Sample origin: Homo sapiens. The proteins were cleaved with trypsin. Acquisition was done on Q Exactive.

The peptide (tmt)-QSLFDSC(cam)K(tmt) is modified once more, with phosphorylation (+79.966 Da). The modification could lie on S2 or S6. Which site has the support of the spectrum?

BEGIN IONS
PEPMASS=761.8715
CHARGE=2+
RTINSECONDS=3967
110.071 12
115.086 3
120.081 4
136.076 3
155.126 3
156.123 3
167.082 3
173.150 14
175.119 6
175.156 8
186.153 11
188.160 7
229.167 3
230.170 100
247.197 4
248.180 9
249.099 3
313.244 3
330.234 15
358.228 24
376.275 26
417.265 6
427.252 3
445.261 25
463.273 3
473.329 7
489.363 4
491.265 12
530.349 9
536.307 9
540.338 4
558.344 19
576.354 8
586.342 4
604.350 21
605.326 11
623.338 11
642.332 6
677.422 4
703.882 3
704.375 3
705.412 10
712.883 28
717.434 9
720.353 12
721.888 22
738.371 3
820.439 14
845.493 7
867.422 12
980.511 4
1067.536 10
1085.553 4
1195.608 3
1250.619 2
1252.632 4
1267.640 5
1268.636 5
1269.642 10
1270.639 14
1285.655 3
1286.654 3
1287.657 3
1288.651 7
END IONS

It is S6, and not S2, that fits b2 at 445.261, b3 at 558.344 and b5 at 820.439. The site is S6, that is, (tmt)-QSLFDS(ph)C(cam)K(tmt).

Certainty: 99%
Peak labels: tag ion 230.170, prec-H3PO4 2+ 712.883, y1 376.275, b2 445.261, b1 358.228, b3 558.344, a1 330.234, b5 820.439, y5-H3PO4 867.422, y4-H3PO4 720.353, y3-H3PO4 605.326, y7-H3PO4 1067.536, b4 705.412, a3 530.349, y2 536.307, a2 417.265, b3-H2O 540.338, y6-H3PO4 980.511, a4 677.422, imm. F 120.081, b2-H2O 427.252